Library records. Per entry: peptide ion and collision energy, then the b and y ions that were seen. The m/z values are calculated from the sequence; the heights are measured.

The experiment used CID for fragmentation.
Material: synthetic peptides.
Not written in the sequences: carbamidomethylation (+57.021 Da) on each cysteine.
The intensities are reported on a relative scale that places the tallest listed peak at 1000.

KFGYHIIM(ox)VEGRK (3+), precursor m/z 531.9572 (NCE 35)
152.111 = 1 y2++
167.100 = 1 b3++
245.143 = 2 y4++
276.171 = 11 b2+
294.677 = 10 y5++
303.214 = 6 y2+
317.161 = 22 b5++
333.192 = 1 b3+
360.235 = 54 y3+
368.195 = 35 y6++
373.703 = 49 b6++
424.737 = 106 y7++
430.245 = 51 b7++
481.279 = 54 y8++
489.278 = 167 y4+
496.255 = 16 b4+
503.763 = 79 b8++
549.808 = 37 y9++
553.297 = 31 b9++
588.346 = 99 y5+
617.818 = 32 b10++
631.340 = 19 y10++
633.314 = 94 b5+
646.329 = 5 b11++
659.850 = 161 y11++
733.385 = 1000 y12++
735.382 = 118 y6+
746.398 = 64 b6+
848.466 = 46 y7+
859.482 = 12 b7+
961.550 = 8 y8+
1006.518 = 3 b8+
1098.609 = 1 y9+
1105.586 = 1 b9+
1234.629 = 1 b10+
1261.672 = 1 y10+

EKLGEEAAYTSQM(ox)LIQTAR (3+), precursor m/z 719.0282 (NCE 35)
238.135 = 4 y4++
246.156 = 52 y2+
258.145 = 24 b2+
279.150 = 3 b5++
294.677 = 12 y5++
347.204 = 145 y3+
351.219 = 9 y6++
371.229 = 20 b3+
379.190 = 16 b7++
424.737 = 56 y7++
428.250 = 19 b4+
475.262 = 451 y4+
532.282 = 101 y9++
546.764 = 35 b10++
557.293 = 81 b5+
582.806 = 207 y10++
588.346 = 351 y5+
590.280 = 64 b11++
654.309 = 151 b12++
664.337 = 156 y11++
686.336 = 143 b6+
701.430 = 1000 y6+
727.827 = 56 b13++
735.375 = 43 y13++
757.373 = 65 b7+
784.369 = 178 b14++
799.896 = 36 y14++
828.410 = 128 b8+
840.911 = 171 b15++
848.466 = 199 y7+
904.940 = 219 b16++
949.470 = 90 y17++
955.464 = 151 b17++
976.524 = 95 y8+
990.983 = 45 b18++
991.473 = 280 b9+
1013.517 = 76 y18++
1063.556 = 75 y9+
1092.521 = 33 b10+
1164.604 = 46 y10+
1179.553 = 31 b11+
1307.611 = 8 b12+
1327.667 = 8 y11+
1454.647 = 3 b13+
1469.742 = 1 y13+
1680.815 = 1 b15+

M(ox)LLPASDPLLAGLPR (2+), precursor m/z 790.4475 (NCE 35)
261.127 = 74 b2+
272.172 = 41 y2+
370.245 = 3 y7++
374.211 = 283 b3+
385.256 = 12 y3+
442.277 = 75 y4+
471.264 = 3 b4+
476.285 = 5 y9++
513.314 = 87 y5+
519.801 = 4 y10++
542.301 = 21 b5+
555.319 = 1 y11++
603.846 = 102 y12++
626.398 = 28 y6+
629.333 = 39 b6+
660.388 = 97 y13++
716.930 = 10 y14++
739.482 = 20 y7+
744.360 = 145 b7+
836.535 = 264 y8+
841.412 = 7 b8+
951.562 = 42 y9+
954.496 = 20 b9+
1038.594 = 60 y10+
1067.581 = 78 b10+
1109.631 = 21 y11+
1138.618 = 67 b11+
1195.639 = 19 b12+
1206.684 = 1000 y12+
1308.723 = 85 b13+
1319.768 = 52 y13+
1432.852 = 7 y14+

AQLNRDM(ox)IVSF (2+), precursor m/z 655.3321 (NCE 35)
200.103 = 26 b2+
253.118 = 488 y2+
313.187 = 28 b3+
352.187 = 124 y3+
423.200 = 40 b7++
427.230 = 16 b4+
442.221 = 9 y7++
465.271 = 111 y4+
479.742 = 379 b8++
499.242 = 13 y8++
529.277 = 878 b9++
555.784 = 72 y9++
572.793 = 708 b10++
583.331 = 53 b5+
612.306 = 36 y5+
698.358 = 45 b6+
727.333 = 18 y6+
845.393 = 101 b7+
883.434 = 23 y7+
958.477 = 470 b8+
997.477 = 73 y8+
1057.546 = 1000 b9+
1110.561 = 94 y9+
1144.578 = 35 b10+
1238.620 = 1 y10+

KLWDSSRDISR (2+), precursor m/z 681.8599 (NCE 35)
242.186 = 25 b2+
262.151 = 37 y2+
359.182 = 8 b6++
367.201 = 11 y6++
375.235 = 774 y3+
410.717 = 418 y7++
428.266 = 42 b3+
437.233 = 9 b7++
468.231 = 39 y8++
490.262 = 149 y4+
494.746 = 20 b8++
543.293 = 450 b4+
551.288 = 22 b9++
561.270 = 186 y9++
594.804 = 38 b10++
617.812 = 208 y10++
630.325 = 31 b5+
646.363 = 56 y5+
717.357 = 35 b6+
733.395 = 26 y6+
820.427 = 586 y7+
873.458 = 77 b7+
935.454 = 29 y8+
988.485 = 1000 b8+
1101.569 = 46 b9+
1121.533 = 16 y9+
1188.601 = 113 b10+
1234.617 = 6 y10+

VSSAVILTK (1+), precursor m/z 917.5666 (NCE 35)
274.140 = 8 b3+
345.177 = 365 b4+
361.245 = 645 y3+
444.245 = 461 b5+
474.329 = 921 y4+
557.329 = 1000 b6+
573.397 = 241 y5+
644.434 = 167 y6+
670.413 = 603 b7+
731.466 = 326 y7+
771.461 = 275 b8+
818.498 = 108 y8+

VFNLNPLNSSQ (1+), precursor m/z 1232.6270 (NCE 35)
361.187 = 2 b3+
435.183 = 16 y4+
474.271 = 7 b4+
548.267 = 3 y5+
588.314 = 90 b5+
645.320 = 1000 y6+
685.367 = 44 b6+
759.363 = 201 y7+
798.451 = 212 b7+
872.447 = 61 y8+
912.494 = 398 b8+
986.490 = 136 y9+
999.526 = 435 b9+
1086.558 = 354 b10+
1133.559 = 12 y10+

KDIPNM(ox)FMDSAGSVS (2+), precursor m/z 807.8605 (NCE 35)
244.129 = 5 b2+
292.150 = 6 y3+
349.172 = 23 y4+
357.213 = 141 b3+
420.209 = 14 y5+
454.266 = 10 b4+
497.230 = 23 b8++
507.241 = 52 y6+
568.309 = 27 b5+
598.260 = 37 b10++
622.268 = 30 y7+
662.289 = 58 b12++
705.805 = 353 b13++
715.344 = 93 b6+
753.308 = 95 y8+
755.339 = 1000 b14++
862.413 = 49 b7+
900.377 = 46 y9+
993.453 = 118 b8+
1047.412 = 21 y10+
1108.480 = 96 b9+
1161.455 = 16 y11+
1195.512 = 78 b10+
1258.508 = 236 y12+
1266.549 = 101 b11+
1323.571 = 52 b12+
1371.592 = 132 y13+
1410.603 = 59 b13+
1486.619 = 9 y14+

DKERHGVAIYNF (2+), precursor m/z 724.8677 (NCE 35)
244.129 = 8 b2+
280.129 = 72 y2+
362.180 = 4 b6++
373.172 = 29 b3+
443.193 = 117 y3+
447.233 = 71 b8++
503.775 = 267 b9++
529.273 = 176 b4+
556.277 = 54 y4+
585.307 = 576 b10++
603.307 = 38 y10++
627.314 = 67 y5+
642.328 = 1000 b11++
666.332 = 153 b5+
667.354 = 527 y11++
726.382 = 6 y6+
783.404 = 24 y7+
822.422 = 240 b7+
893.459 = 201 b8+
920.462 = 88 y8+
1006.543 = 550 b9+
1076.564 = 101 y9+
1169.606 = 114 b10+
1205.606 = 57 y10+
1283.649 = 1 b11+

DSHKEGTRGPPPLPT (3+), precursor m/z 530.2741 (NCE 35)
203.066 = 1 b2+
217.118 = 95 y2+
299.135 = 1 b5++
330.202 = 1 y3+
340.125 = 1 b3+
378.170 = 1 b7++
427.255 = 1 y4+
456.220 = 1 b8++
468.220 = 1 b4+
468.269 = 1 y9++
484.731 = 2 b9++
496.780 = 1 y10++
524.308 = 2 y5+
533.257 = 1 b10++
561.301 = 1 y11++
581.784 = 2 b11++
597.263 = 1 b5+
621.361 = 1 y6+
625.349 = 1 y12++
630.310 = 7 b12++
654.284 = 1 b6+
678.382 = 17 y7+
686.852 = 1000 b13++
693.878 = 1 y13++
737.394 = 1 y14++
755.332 = 1 b7+
834.483 = 1 y8+
911.433 = 1 b8+
968.454 = 1 b9+
992.552 = 1 y10+
1065.507 = 1 b10+

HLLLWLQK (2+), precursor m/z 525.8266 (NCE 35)
239.163 = 21 b4++
251.150 = 483 b2+
275.171 = 38 y2+
332.202 = 9 b5++
344.213 = 2 y5++
364.234 = 83 b3+
388.255 = 44 y3+
388.745 = 19 b6++
457.297 = 5 y7++
477.318 = 83 b4+
574.335 = 109 y4+
663.398 = 115 b5+
687.419 = 230 y5+
776.482 = 134 b6+
800.503 = 1000 y6+
904.540 = 137 b7+
913.587 = 257 y7+

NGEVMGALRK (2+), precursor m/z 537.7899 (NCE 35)
172.072 = 127 b2+
301.114 = 548 b3+
303.214 = 64 y2+
338.202 = 38 y6++
387.736 = 77 y7++
400.183 = 219 b4+
416.298 = 250 y3+
452.258 = 132 y8++
464.737 = 38 b9++
480.768 = 261 y9++
487.335 = 84 y4+
531.223 = 31 b5+
544.357 = 448 y5+
588.245 = 6 b6+
659.282 = 27 b7+
675.397 = 1000 y6+
772.366 = 16 b8+
774.465 = 684 y7+
903.508 = 40 y8+
928.467 = 123 b9+
960.530 = 10 y9+

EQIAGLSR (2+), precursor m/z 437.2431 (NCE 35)
175.119 = 46 y1+
258.108 = 55 b2+
262.151 = 1000 y2+
308.692 = 85 y6++
371.193 = 49 b3+
375.235 = 186 y3+
432.257 = 741 y4+
442.230 = 1 b4+
499.251 = 3 b5+
503.294 = 631 y5+
612.335 = 14 b6+
616.378 = 268 y6+
699.367 = 5 b7+

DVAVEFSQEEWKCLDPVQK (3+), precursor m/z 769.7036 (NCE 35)
275.171 = 27 y2+
286.140 = 218 b3+
350.205 = 6 y6++
374.240 = 25 y3+
385.208 = 200 b4+
430.221 = 22 y7++
471.293 = 348 y4+
494.268 = 59 y8++
514.251 = 92 b5+
586.320 = 234 y5+
587.308 = 207 y9++
651.829 = 119 y10++
661.319 = 183 b6+
699.404 = 129 y6+
716.350 = 145 y11++
724.838 = 240 b12++
748.351 = 135 b7+
780.380 = 59 y12++
804.854 = 163 b13++
823.896 = 517 y13++
859.434 = 171 y7+
861.396 = 120 b14++
876.410 = 35 b8+
897.430 = 772 y14++
918.909 = 144 b15++
967.435 = 45 b16++
987.529 = 17 y8+
1005.452 = 54 b9+
1011.485 = 1000 y16++
1016.970 = 64 b17++
1080.999 = 79 b18++
1134.495 = 53 b10+
1302.651 = 16 y10+
1320.574 = 124 b11+
1448.669 = 44 b12+
1721.784 = 8 b14+
1836.811 = 3 b15+